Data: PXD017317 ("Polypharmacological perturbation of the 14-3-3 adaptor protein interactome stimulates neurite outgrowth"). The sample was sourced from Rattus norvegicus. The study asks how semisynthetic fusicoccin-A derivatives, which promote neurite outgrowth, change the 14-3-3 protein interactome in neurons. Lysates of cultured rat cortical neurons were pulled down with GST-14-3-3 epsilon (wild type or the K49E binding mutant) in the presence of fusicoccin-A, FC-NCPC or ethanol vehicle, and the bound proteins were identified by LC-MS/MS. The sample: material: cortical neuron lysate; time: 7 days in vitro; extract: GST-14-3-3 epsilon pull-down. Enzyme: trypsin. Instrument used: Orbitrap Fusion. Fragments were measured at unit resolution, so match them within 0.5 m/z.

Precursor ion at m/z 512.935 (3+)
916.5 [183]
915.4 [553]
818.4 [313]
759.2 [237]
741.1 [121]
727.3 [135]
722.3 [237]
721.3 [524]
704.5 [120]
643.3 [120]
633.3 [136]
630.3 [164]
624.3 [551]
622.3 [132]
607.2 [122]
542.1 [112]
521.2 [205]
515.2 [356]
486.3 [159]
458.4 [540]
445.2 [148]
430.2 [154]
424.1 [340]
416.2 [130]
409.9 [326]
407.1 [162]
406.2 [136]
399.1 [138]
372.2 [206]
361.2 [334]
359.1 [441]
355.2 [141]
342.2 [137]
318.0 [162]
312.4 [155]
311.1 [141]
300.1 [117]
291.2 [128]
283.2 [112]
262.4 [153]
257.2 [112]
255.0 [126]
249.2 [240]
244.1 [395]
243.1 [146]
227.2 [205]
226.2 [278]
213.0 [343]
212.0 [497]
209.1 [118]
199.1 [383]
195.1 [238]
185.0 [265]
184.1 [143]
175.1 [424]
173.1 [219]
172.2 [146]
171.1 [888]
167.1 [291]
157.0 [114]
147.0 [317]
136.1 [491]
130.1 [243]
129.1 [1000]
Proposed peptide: VVPDPNPPPPQSHR (confidence 0.99)
Elemental formula: C68H105N21O20; Theoretical neutral mass: 1535.7845 Da; Share of listed intensity explained: 36%; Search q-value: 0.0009; From protein: ERBB receptor feedback inhibitor 1 (Errfi1, P05432); Position in protein: 230-243; Protein's organism: Rattus norvegicus; Neutral mass: 1535.783 Da; Order not fixed by the main ion series: P3-P5, P10-Q11, S12-H13
Peak annotations:
916.5 [183] (y8+i)
915.4 [553] (y8)
818.4 [313] (y7)
759.2 [237] (unknown)
741.1 [121] (unknown)
727.3 [135] (unknown)
722.3 [237] (y6+i)
721.3 [524] (y6)
704.5 [120] (unknown)
643.3 [120] (unknown)
633.3 [136] (unknown)
630.3 [164] (unknown)
624.3 [551] (y5)
622.3 [132] (b6)
607.2 [122] (unknown)
542.1 [112] (unknown)
521.2 [205] (unknown)
515.2 [356] (y9²⁺)
486.3 [159] (unknown)
458.4 [540] (y8²⁺)
445.2 [148] (unknown)
430.2 [154] (unknown)
424.1 [340] (unknown)
416.2 [130] (unknown)
409.9 [326] (y7²⁺)
407.1 [162] (unknown)
406.2 [136] (unknown)
399.1 [138] (y3)
372.2 [206] (unknown)
361.2 [334] (y6²⁺)
359.1 [441] (unknown)
355.2 [141] (unknown)
342.2 [137] (unknown)
318.0 [162] (unknown)
312.4 [155] (unknown)
311.1 [141] (unknown)
300.1 [117] (unknown)
291.2 [128] (unknown)
283.2 [112] (unknown)
262.4 [153] (unknown)
257.2 [112] (unknown)
255.0 [126] (unknown)
249.2 [240] (unknown)
244.1 [395] (unknown)
243.1 [146] (unknown)
227.2 [205] (unknown)
226.2 [278] (unknown)
213.0 [343] (unknown)
212.0 [497] (unknown)
209.1 [118] (unknown)
199.1 [383] (b2)
195.1 [238] (unknown)
185.0 [265] (unknown)
184.1 [143] (unknown)
175.1 [424] (y1)
173.1 [219] (unknown)
172.2 [146] (unknown)
171.1 [888] (a2)
167.1 [291] (unknown)
157.0 [114] (unknown)
147.0 [317] (unknown)
136.1 [491] (unknown)
130.1 [243] (unknown)
129.1 [1000] (unknown)